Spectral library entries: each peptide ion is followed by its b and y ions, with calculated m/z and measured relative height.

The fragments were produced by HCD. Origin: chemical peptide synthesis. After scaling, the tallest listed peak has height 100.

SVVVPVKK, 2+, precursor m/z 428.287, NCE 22
147.113 11 y1
187.108 42 b2
275.208 1 y2
286.176 29 b3
335.237 13 y6^2+
384.771 4 y7^2+
385.245 7 b4
471.329 47 y4
482.297 1 b5
570.397 33 y5
669.466 100 y6

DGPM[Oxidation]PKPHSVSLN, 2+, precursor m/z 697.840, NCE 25
133.061 18 y1
246.145 14 y2
270.108 9 b3
333.177 19 y3
417.144 22 b4
432.245 5 y4
438.705 3 b8^2+
482.221 21 b9^2+
519.277 5 y5
531.755 45 b10^2+
563.290 1 y10^2+
575.271 95 b11^2+
611.816 19 y11^2+
631.814 72 b12^2+
640.327 100 y12^2+
642.292 3 b6
656.336 1 y6
753.389 9 y7
876.403 11 b8
881.484 1 y8
963.435 7 b9
978.537 19 y9
1062.504 17 b10
1149.536 4 b11
1262.620 1 b12

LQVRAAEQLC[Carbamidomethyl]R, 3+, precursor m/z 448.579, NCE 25
175.119 3 y1
224.620 2 y3^2+
242.150 12 b2
249.163 1 b4^2+
284.682 1 b5^2+
320.200 2 b6^2+
335.150 6 y2
341.218 1 b3
384.722 3 b7^2+
448.234 16 y3
448.751 3 b8^2+
502.259 10 y8^2+
505.293 1 b9^2+
551.793 100 y9^2+
568.357 1 b5
576.292 9 y4
615.822 64 y10^2+
705.335 5 y5
768.436 6 b7
896.495 2 b8

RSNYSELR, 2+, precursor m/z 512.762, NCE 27
175.119 22 y1
288.203 99 y2
358.183 1 b3
417.246 1 y3
521.247 4 b4
608.279 6 b5
667.341 1 y5
737.321 100 b6
781.384 3 y6
850.405 21 b7
868.416 15 y7

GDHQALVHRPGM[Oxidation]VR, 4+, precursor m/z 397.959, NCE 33
173.056 2 b2
175.119 8 y1
239.626 1 y4^2+
255.109 2 b5^2+
274.187 4 y2
288.152 2 y5^2+
290.157 16 y7^3+
310.115 10 b3
311.651 2 b6^2+
323.180 6 y8^3+
338.846 1 b9^3+
360.875 1 y9^3+
366.203 11 y6^2+
371.197 1 b10^3+
384.554 1 y10^3+
390.204 1 b11^3+
434.732 100 y7^2+
438.173 18 b4
472.926 7 y12^3+
478.244 2 y4
484.266 56 y8^2+
507.765 1 b9^2+
509.210 45 b5
540.808 7 y9^2+
575.297 9 y5
576.327 6 y10^2+
622.294 19 b6
640.356 3 y11^2+
721.363 1 b7

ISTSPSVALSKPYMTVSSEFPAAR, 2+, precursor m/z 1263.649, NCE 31
175.119 15 y1
201.123 6 b2
414.246 15 y4
561.314 14 y5
672.356 3 b7
690.357 5 y6
743.393 6 b8
777.389 6 y7
856.477 4 b9
864.421 9 y8
927.975 5 y17^2+
943.509 3 b10
963.489 7 y9
977.509 2 y18^2+
1021.025 5 y19^2+
1064.537 10 y10
1069.551 22 y20^2+
1071.604 5 b11
1113.067 4 y21^2+
1195.578 7 y11
1207.107 3 y23^2+
1358.641 5 y12
1455.694 100 y13
1583.789 17 y14
1670.821 27 y15
1783.905 12 y16
1854.942 13 y17

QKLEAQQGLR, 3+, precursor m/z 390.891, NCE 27
173.116 1 y3^2+
175.119 28 y1
237.145 3 y4^2+
257.161 1 b2
285.666 5 b5^2+
288.203 9 y2
301.174 1 y5^2+
336.693 1 y6^2+
345.224 100 y3
349.695 4 b6^2+
370.245 3 b3
473.283 84 y4
499.287 5 b4
521.804 4 y9^2+
570.325 15 b5
601.342 8 y5
672.379 9 y6
698.383 4 b6
801.421 6 y7
914.505 3 y8

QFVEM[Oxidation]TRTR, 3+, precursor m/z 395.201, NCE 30
175.119 12 y1
216.638 5 y3^2+
267.161 10 y4^2+
276.134 1 b2
276.167 10 y2
340.679 25 y5^2+
405.200 100 y6^2+
454.735 89 y7^2+
505.242 2 b8^2+
528.269 13 y8^2+